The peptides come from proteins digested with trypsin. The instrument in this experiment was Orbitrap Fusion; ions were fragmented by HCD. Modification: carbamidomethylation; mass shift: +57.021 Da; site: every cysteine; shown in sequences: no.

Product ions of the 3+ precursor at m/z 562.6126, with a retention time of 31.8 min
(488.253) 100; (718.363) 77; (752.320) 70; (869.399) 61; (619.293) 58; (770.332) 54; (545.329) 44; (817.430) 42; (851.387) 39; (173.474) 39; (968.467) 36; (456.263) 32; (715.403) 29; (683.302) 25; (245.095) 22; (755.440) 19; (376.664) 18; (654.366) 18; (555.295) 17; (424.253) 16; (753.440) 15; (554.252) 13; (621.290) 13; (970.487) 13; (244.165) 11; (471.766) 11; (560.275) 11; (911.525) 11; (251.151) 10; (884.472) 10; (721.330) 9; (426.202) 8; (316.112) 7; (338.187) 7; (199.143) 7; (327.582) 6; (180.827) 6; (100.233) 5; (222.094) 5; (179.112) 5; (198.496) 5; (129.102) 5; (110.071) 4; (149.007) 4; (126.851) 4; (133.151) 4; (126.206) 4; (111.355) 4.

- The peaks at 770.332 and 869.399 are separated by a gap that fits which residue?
  Gap 99.067: valine (V), residue mass 99.068.

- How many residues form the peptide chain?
  15 residues in total.

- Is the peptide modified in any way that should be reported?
  Yes. To report: oxidation on M13.

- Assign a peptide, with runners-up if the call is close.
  {"HLSSEESVVVMPM[Oxidation]PK": 0.99}

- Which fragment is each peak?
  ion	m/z
H immonium	110.071
y1-H2O	129.102
internal VV	199.143
y2	244.165
internal PM[Oxidation]	245.095
b2	251.151
b7-H2O(2+)	376.664
y4-CH4SO	424.253
b8-H2O(2+)	426.202
y4	488.253
b5	554.252
y5-CH4SO	555.295
y5	619.293
y6-CH4SO	654.366
b6	683.302
y6	718.363
b7-H2O	752.320
b7	770.332
y7	817.430
b8-H2O	851.387
b8	869.399
b9	968.467

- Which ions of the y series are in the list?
  y2, y4, y5, y6 and y7.

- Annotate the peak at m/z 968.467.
  Assignment for m/z 968.467: b9, i.e. the first 9 residues (HLSSEESVV), charge 1+.